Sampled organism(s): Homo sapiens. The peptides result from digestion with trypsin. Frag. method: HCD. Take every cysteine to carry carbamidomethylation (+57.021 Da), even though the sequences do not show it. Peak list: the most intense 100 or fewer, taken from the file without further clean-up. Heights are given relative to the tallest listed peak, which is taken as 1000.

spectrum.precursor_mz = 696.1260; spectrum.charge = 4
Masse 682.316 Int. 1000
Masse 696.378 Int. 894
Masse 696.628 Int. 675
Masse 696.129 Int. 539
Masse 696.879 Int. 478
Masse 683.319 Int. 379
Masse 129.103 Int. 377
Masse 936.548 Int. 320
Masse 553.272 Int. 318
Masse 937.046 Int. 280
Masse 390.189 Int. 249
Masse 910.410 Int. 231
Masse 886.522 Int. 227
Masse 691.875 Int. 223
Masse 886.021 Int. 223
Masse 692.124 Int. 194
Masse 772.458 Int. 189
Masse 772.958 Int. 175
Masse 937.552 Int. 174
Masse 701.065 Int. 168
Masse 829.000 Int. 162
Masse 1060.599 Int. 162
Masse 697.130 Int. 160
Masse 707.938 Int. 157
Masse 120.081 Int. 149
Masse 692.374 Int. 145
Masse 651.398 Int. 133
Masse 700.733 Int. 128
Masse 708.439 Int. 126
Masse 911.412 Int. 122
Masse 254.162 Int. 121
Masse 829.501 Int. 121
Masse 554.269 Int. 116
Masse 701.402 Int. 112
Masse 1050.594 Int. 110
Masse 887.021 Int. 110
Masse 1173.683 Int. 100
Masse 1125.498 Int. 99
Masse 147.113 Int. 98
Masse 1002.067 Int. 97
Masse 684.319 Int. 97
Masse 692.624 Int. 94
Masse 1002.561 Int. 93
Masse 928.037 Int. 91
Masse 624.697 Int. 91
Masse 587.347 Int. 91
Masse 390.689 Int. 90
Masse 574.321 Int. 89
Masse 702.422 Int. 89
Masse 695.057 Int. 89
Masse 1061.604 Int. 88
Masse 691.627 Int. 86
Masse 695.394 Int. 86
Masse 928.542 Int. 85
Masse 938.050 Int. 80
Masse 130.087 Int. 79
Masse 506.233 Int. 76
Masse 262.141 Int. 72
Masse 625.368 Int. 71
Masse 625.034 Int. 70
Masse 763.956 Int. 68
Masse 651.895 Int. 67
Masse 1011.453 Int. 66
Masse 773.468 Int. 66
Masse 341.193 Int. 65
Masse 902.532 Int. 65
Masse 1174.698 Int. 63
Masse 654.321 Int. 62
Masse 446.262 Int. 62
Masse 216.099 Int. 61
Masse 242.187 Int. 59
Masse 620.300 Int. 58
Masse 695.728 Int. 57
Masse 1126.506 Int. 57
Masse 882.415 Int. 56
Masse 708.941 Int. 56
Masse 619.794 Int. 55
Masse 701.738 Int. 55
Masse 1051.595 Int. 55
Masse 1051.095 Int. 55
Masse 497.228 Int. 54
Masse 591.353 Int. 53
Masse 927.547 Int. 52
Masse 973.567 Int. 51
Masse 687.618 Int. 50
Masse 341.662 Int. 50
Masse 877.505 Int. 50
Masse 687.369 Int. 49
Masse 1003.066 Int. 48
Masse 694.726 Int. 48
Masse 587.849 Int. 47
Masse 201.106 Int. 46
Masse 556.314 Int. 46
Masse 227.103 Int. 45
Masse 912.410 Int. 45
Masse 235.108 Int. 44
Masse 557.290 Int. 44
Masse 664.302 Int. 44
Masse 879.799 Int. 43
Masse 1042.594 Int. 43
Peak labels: 147.113 (y1+ +K) | 262.141 (y2+ +D) | 446.262 (y4+ +AL) | 574.321 (y5+ +Q) | 702.422 (y6+ +K) | 902.532 (y8+ +SL) | 973.567 (y9+ +A) | 1060.599 (y10+ +S) | 1173.683 (y11+ +I) | 587.347 (y11++) | 651.398 (y12++ +K) | 707.938 (y13++ +L) | 772.458 (y14++ +E) | 829.000 (y15++ +L) | 886.021 (y16++ +N) | 936.548 (y17++ +T) | 624.697 (y17+++) | 1002.067 (y18++ +M) | 1050.594 (y19++ +P) | 700.733 (y19+++) | 254.162 (b2+ +RP) | 341.193 (b3+ +S) | 553.272 (b5+ +PD) | 682.316 (b6+ +E) | 341.662 (b6++) | 390.189 (b7++ +P) | 910.410 (b8+ +M) | 1011.453 (b9+ +T) | 506.233 (b9++) | 1125.498 (b10+ +N) | 619.794 (b11++ +L) | 129.103 (y1-H2O+) | 130.087 (y1-NH3+) | 556.314 (y5-H2O+) | 557.290 (y5-NH3+) | 763.956 (y14-NH3++) | 877.505 (y16-NH3++) | 927.547 (y17-H2O++) | 928.037 (y17-NH3++) | 664.302 (b6-H2O+) | 497.228 (b9-H2O++) | 654.321 (a6+) | 882.415 (a8+) | 691.627 (precursor-H2O++++) | 691.875 (precursor-NH3++++) | 696.129 (precursor++++) | 216.099 (internal-TN) | 227.103 (internal-EP) | 242.187 (internal-LK) | 390.689 (b7++ isotope) | 587.849 (y11++ isotope) | 620.300 (b11++ isotope) | 625.034 (y17+++ isotope) | 625.368 (y17+++ 2nd isotope) | 651.895 (y12++ isotope) | 683.319 (b6+ isotope) | 684.319 (b6+ 2nd isotope) | 692.124 (precursor-NH3++++ isotope) | 692.374 (precursor-NH3++++ 2nd isotope) | 692.624 (precursor-NH3++++ 3rd isotope) | 696.378 (precursor++++ isotope) | 696.628 (precursor++++ 2nd isotope) | 696.879 (precursor++++ 3rd isotope) | 701.065 (y19+++ isotope) | 701.402 (y19+++ 2nd isotope) | 701.738 (y19+++ 3rd isotope) | 708.439 (y13++ isotope) | 708.941 (y13++ 2nd isotope) | 772.958 (y14++ isotope) | 829.501 (y15++ isotope) | 886.522 (y16++ isotope) | 887.021 (y16++ 2nd isotope) | 911.412 (b8+ isotope) | 912.410 (b8+ 2nd isotope) | 928.542 (y17-NH3++ isotope) | 937.046 (y17++ isotope) | 937.552 (y17++ 2nd isotope) | 938.050 (y17++ 3rd isotope) | 1002.561 (y18++ isotope) | 1003.066 (y18++ 2nd isotope) | 1051.095 (y19++ isotope) | 1051.595 (y19++ 2nd isotope) | 1061.604 (y10+ isotope) | 1126.506 (b10+ isotope)
Peptide matches:
  RPSPDEPMTNLELKISASLKQALDK: 0.99
PTMs: none; Monoisotopic mass: 2780.4742 Da; Bond coverage: 20 of 24; From protein: Cysteine and histidine-rich domain-containing protein 1 (CHORDC1, Q9UHD1); Residues the ladder does not order: R1-P2, P4-D5, S18-L19, A22-L23